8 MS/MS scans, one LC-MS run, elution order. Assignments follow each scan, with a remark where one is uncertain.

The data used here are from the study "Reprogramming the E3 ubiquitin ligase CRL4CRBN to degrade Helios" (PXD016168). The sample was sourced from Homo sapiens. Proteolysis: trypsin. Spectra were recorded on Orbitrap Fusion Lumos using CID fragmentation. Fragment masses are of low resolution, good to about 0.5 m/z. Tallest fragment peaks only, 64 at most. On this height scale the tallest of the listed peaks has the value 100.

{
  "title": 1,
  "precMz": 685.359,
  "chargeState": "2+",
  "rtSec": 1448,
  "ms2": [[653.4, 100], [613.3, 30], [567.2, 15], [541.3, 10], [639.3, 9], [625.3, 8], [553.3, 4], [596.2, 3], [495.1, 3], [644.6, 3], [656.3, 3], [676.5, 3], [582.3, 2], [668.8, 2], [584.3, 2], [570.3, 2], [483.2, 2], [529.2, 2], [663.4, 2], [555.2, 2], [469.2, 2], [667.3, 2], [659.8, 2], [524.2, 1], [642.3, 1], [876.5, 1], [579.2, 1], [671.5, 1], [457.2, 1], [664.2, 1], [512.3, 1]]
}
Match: (tmt)-TFANGGVATM(ox)R
Posterior probability: 45%
Other possibilities: something else - 55%
Matched peaks:
676.5 → precursor-18^2+

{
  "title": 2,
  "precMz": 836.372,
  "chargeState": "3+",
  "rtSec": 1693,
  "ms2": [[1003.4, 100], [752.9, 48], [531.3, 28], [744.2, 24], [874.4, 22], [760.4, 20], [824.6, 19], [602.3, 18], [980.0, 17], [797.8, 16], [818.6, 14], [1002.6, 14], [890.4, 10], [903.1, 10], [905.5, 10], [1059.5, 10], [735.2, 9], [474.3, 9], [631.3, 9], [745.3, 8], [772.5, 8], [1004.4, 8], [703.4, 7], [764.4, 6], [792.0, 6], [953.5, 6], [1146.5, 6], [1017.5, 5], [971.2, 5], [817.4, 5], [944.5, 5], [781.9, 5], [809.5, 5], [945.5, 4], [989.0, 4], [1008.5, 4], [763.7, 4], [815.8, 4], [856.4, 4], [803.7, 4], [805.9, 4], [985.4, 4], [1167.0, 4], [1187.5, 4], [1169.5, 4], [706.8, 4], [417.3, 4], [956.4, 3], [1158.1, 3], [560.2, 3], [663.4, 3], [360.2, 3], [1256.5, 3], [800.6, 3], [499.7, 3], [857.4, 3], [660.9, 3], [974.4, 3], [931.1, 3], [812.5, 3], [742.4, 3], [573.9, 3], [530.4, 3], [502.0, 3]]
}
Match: (tmt)-AYS(ph)GSDLPSSSSGGANGTAGGGGGAR
Posterior probability: 45%
Other possibilities: (tmt)-AY(ph)SGSDLPSSSSGGANGTAGGGGGAR - 25%; (tmt)-AYSGS(ph)DLPSSSSGGANGTAGGGGGAR - 25%
The doubt is over which residue is modified.
Matched peaks for the leading candidate:
360.2 → y4
417.3 → y5
474.3 → y6
531.3 → y7
602.3 → y8
703.4 → y9
760.4 → y10
874.4 → y11
1059.5 → y14
530.4 → y14^2+
1146.5 → y15
573.9 → y15^2+
660.9 → y17^2+
752.9 → y19^2+
809.5 → y20^2+
631.3 → b3
890.4 → b6
1003.4 → b7
1187.5 → b9
781.9 → b14^2+
817.4 → b15^2+
903.1 → b17^2+
953.5 → b18^2+
989.0 → b19^2+
1017.5 → b20^2+
1167.0 → b25^2+
742.4 → y10-18
856.4 → y11-18
905.5 → b7-98
1169.5 → b9-18
1256.5 → b10-18
980.0 → b19-18^2+
1002.6 → b8-98 or y13
1004.4 → b7 M+1

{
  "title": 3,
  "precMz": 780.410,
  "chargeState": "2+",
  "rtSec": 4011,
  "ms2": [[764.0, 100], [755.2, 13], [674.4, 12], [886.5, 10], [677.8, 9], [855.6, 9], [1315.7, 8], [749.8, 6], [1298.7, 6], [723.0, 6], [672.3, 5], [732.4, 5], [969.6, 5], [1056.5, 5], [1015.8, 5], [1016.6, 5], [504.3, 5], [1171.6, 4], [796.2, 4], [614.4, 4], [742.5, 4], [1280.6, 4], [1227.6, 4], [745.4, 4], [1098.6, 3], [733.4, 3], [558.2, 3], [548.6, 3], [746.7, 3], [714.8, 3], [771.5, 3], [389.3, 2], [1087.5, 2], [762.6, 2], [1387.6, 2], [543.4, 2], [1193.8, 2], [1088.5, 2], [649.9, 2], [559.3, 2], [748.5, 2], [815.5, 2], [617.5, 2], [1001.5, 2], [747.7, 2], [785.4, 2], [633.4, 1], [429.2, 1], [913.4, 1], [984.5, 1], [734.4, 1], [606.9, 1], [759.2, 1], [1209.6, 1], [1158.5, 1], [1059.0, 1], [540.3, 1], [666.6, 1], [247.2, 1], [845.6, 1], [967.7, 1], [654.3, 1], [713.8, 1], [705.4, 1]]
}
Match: (tmt)-SLEDAPVDDLTR
Posterior probability: 75%
Other possibilities: something else - 25%
Matched peaks:
389.3 → y3
504.3 → y4
886.5 → y8
674.4 → b4
745.4 → b5
1056.5 → b8
1171.6 → b9
771.5 → precursor-18^2+

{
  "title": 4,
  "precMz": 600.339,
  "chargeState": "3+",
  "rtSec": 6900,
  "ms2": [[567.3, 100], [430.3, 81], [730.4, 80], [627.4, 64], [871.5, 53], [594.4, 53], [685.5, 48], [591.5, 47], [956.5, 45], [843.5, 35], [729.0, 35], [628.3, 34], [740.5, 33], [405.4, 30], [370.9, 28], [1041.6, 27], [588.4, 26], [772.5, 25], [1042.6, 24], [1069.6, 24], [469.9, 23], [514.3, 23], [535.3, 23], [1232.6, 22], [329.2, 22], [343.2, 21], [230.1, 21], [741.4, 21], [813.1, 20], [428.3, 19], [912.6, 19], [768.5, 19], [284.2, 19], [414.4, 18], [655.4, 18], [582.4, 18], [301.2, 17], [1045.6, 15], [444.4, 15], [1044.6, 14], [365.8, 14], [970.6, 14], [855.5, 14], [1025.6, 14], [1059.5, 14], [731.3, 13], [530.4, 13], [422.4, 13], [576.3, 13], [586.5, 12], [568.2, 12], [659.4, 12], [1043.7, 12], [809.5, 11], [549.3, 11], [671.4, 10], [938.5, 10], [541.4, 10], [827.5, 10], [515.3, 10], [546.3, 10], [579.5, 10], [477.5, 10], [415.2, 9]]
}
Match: (tmt)-NVALLSQ(deam)LYHSPAR
Posterior probability: 99%
Matched peaks:
343.2 → y3
430.3 → y4
567.3 → y5
284.2 → y5^2+
730.4 → y6
365.8 → y6^2+
843.5 → y7
422.4 → y7^2+
1059.5 → y9
530.4 → y9^2+
514.3 → b3
627.4 → b4
740.5 → b5
827.5 → b6
956.5 → b7
1069.6 → b8
535.3 → b8^2+
1232.6 → b9
685.5 → b10^2+
813.1 → b13^2+
549.3 → y5-18
809.5 → b6-18
938.5 → b7-18
469.9 → b7-18^2+
768.5 → b12-18^2+
594.4 → precursor-18^3+
515.3 → b3 M+1
568.2 → y5 M+1
628.3 → b4 M+1
731.3 → y6 M+1
741.4 → b5 M+1

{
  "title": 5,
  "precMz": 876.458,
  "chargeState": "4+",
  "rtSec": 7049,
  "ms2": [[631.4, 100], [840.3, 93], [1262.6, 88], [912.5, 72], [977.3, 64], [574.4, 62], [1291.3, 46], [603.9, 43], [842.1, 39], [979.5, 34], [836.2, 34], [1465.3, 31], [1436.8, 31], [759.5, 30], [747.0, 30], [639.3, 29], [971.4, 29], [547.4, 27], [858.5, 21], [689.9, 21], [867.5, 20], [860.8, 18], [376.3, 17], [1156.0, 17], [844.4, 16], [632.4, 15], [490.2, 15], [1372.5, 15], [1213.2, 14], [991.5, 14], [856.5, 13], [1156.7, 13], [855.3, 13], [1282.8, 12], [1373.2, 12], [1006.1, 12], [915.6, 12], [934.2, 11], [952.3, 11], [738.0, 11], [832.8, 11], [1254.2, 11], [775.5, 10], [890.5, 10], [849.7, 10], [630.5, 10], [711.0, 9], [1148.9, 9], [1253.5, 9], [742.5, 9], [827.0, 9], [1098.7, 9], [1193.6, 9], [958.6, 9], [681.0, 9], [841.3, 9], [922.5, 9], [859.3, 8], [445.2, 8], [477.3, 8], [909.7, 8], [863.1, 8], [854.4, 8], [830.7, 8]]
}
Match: (tmt)-HGIILNSEIATNGETSDTLNN(deam)VGYQGPTK(tmt)
Posterior probability: 60%
Other possibilities: (tmt)-HGIILNSEIATNGETSDTLN(deam)NVGYQGPTK(tmt) - 40%
The doubt is over which residue is modified.
Matched peaks for the leading candidate:
376.3 → y1
477.3 → y2
574.4 → y3
631.4 → y4
759.5 → y5
922.5 → y6
979.5 → y7
490.2 → y7^2+
1193.6 → y9
711.0 → y11^2+
977.3 → y16^2+
1006.1 → y17^2+
547.4 → b8^2+
603.9 → b9^2+
639.3 → b10^2+
689.9 → b11^2+
747.0 → b12^2+
775.5 → b13^2+
840.3 → b14^2+
890.5 → b15^2+
934.2 → b16^2+
991.5 → b17^2+
1098.7 → b19^2+
1156.0 → b20^2+
1213.2 → b21^2+
1262.6 → b22^2+
1291.3 → b23^2+
1373.2 → b24^2+
1436.8 → b25^2+
1465.3 → b26^2+
742.5 → y5-17
854.4 → y14-17^2+

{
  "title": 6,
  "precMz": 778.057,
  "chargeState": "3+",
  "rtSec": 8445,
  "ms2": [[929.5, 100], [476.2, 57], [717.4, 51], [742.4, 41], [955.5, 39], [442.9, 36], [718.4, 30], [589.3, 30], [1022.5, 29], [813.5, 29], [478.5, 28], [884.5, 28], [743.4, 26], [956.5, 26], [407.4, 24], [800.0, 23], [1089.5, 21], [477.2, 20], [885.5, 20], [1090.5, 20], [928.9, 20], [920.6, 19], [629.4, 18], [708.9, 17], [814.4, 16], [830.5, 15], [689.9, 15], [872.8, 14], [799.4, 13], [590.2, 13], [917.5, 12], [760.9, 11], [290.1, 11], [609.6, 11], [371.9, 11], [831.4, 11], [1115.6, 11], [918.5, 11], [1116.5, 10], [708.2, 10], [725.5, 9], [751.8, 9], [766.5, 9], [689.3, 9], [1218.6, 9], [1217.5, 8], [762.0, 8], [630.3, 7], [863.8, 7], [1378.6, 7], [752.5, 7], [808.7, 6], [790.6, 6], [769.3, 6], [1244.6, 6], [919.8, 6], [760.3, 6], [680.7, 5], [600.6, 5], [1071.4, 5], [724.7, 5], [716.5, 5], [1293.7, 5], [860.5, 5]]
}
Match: (tmt)-DGNLIAAAC(cam)QN(deam)GSIQIWDR
Posterior probability: 95%
Matched peaks:
290.1 → y2
476.2 → y3
589.3 → y4
717.4 → y5
830.5 → y6
917.5 → y7
1089.5 → y9
1217.5 → y10
609.6 → y10^2+
689.3 → y11^2+
724.7 → y12^2+
760.3 → y13^2+
629.4 → b4
742.4 → b5
371.9 → b5^2+
813.5 → b6
884.5 → b7
442.9 → b7^2+
955.5 → b8
1115.6 → b9
708.2 → b12^2+
808.7 → b14^2+
872.8 → b15^2+
928.9 → b16^2+
1022.5 → b17^2+
799.4 → b14-18^2+
477.2 → y3 M+1
590.2 → y4 M+1
630.3 → b4 M+1
718.4 → y5 M+1
814.4 → b6 M+1
885.5 → b7 M+1

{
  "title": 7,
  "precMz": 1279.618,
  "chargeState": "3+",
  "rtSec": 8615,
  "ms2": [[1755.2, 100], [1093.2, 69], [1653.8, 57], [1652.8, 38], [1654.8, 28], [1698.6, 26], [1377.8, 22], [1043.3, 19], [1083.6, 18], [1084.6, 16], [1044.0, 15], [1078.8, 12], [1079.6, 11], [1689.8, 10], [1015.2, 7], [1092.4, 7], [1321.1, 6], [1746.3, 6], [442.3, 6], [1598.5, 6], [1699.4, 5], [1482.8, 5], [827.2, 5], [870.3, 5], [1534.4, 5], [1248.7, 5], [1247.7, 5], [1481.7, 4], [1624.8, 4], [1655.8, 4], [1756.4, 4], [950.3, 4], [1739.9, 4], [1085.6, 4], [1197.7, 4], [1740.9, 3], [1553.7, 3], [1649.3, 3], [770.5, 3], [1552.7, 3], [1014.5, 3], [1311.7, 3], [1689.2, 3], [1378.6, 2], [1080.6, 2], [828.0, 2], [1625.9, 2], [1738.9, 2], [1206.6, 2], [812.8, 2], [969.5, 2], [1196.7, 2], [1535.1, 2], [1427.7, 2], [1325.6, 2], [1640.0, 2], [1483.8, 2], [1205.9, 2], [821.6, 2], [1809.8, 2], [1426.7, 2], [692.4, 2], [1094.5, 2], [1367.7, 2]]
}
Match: none found

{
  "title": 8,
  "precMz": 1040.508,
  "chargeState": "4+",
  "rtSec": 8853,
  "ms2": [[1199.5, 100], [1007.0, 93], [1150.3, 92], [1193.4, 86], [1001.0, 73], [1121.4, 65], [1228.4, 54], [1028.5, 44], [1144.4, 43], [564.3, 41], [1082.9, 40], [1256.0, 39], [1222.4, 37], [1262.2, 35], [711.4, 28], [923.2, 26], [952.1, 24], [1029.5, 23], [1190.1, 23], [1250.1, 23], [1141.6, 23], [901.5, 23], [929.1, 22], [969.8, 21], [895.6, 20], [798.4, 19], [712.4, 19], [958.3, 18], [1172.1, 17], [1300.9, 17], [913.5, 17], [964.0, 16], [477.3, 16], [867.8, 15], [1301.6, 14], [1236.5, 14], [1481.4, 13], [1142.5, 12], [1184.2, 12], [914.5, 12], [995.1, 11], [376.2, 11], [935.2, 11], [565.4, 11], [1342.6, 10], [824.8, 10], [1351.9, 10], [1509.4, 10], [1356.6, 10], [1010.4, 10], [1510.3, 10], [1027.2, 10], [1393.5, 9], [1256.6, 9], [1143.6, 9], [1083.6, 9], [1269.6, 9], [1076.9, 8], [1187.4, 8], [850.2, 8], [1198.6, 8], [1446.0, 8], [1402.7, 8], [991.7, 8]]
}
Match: (tmt)-NQIHLFSEPQFQGHSQSFEETTSQIDDSFSTK(tmt) picked at isotope +1
Posterior probability: 45%
Other possibilities: (tmt)-NQIHLFSEPQFQGHSQ(deam)SFEETTSQIDDSFSTK(tmt) - 10%; (tmt)-N(deam)QIHLFSEPQFQGHSQSFEETTSQIDDSFSTK(tmt) - 10%; (tmt)-NQIHLFSEPQFQ(deam)GHSQSFEETTSQIDDSFSTK(tmt) - 10%; something else - 25%
Matched peaks for the leading candidate:
376.2 → y1
477.3 → y2
564.3 → y3
711.4 → y4
798.4 → y5
913.5 → y6
1028.5 → y7
1141.6 → y8
1269.6 → y9
1356.6 → y10
1198.6 → b8
850.2 → b12^2+
1236.5 → b19^2+
1300.9 → b20^2+
964.0 → b23^3+
1509.4 → b24^2+
1082.9 → b26^3+
1150.3 → b28^3+
1010.4 → y7-18
565.4 → y3 M+1
914.5 → y6 M+1
1029.5 → y7 M+1
1142.5 → y8 M+1